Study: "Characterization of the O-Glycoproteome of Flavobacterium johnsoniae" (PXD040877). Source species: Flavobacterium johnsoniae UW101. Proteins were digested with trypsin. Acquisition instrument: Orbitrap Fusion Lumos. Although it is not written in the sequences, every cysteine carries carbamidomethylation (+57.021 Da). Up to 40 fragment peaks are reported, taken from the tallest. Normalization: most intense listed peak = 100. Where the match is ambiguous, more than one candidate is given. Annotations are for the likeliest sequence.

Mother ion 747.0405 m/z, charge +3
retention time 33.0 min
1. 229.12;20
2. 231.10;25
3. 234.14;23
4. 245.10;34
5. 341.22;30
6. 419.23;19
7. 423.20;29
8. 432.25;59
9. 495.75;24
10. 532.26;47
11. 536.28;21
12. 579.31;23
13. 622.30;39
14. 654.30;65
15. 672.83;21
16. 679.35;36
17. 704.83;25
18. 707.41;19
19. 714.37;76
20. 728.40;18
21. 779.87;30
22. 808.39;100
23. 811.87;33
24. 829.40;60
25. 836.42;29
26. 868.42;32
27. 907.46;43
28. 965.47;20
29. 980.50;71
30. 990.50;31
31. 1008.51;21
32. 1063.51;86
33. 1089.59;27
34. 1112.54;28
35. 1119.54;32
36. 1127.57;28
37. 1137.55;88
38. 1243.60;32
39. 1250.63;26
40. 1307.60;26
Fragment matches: 229.12 [b2], 234.14 [y2], 423.20 [b4], 432.25 [y4], 536.28 [b5], 579.31 [y5], 707.41 [y6], 965.47 [b9], 980.50 [y9], 1063.51 [y19++], 1112.54 [b10], 1127.57 [y10]
What it could be:
* LN[+0.9840]GHLKADDFFGTDKFPTSK	secure, 98%
Formula: C102H151N25O32; Matched intensity: 29%; Cleavages seen: 11 of 19; Neutral mass: 2238.100 Da